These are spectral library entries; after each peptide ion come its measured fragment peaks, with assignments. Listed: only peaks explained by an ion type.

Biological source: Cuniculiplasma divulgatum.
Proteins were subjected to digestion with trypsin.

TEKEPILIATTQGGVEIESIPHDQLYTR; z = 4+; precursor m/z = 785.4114
488.232 1 b4
539.810 1 b10-H2O²⁺
698.375 2 b6
800.898 2 y13²⁺
811.456 8 b7
924.538 7 b8
995.574 7 b9
1029.515 27 y8
1072.547 2 y19²⁺
1096.624 2 b10
1179.662 6 b11-H2O
1229.633 2 y10
1307.721 2 b12-H2O
1325.734 5 b12
1358.671 2 y11
1382.756 2 b13
1471.766 2 y12
1756.894 4 y15
1813.917 22 y16
1924.951 3 y17-NH3
1941.975 9 y17
2043.025 6 y18
2215.108 5 y20
3138.646 100 precursor
P(correct): 99%